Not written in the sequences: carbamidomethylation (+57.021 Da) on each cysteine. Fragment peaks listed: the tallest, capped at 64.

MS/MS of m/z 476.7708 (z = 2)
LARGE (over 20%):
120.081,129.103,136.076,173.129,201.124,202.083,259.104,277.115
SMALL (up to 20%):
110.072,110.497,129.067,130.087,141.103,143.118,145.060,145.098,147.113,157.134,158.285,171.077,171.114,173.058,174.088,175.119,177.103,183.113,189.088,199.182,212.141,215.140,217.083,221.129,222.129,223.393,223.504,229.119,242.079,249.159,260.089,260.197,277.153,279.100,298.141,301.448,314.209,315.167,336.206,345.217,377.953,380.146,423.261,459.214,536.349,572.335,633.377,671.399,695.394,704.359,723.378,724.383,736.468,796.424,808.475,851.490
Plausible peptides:
1. TDSLLYLK (99%)
PTMs: none | Molecular formula: C44H73N9O14 | Calculated monoisotopic mass: 951.5277 Da | Matched intensity: 23% | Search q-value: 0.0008 | From protein: Serotransferrin (tfa, B8JL43) | Location: 307-314 | Taxon: Danio rerio | Neutral mass: 951.527 Da | Order not fixed by the main ion series: S3-L4
Fragment matches:
- 129.103: y1-H2O
- 136.076: Y immonium
- 217.083: b2
- 736.468: y6
- 147.113: y1
- 189.088: a2
- 423.261: y3
- 260.197: y2
- 851.490: y7
- 130.087: y1-NH3
- 536.349: y4

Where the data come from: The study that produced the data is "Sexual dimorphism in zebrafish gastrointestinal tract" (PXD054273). The sample analysed here came from Danio rerio. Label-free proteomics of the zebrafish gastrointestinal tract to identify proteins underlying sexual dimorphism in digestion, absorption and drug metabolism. Enzyme used for proteolysis: trypsin. Tandem mass spectra were obtained on Q Exactive HF by means of HCD fragmentation.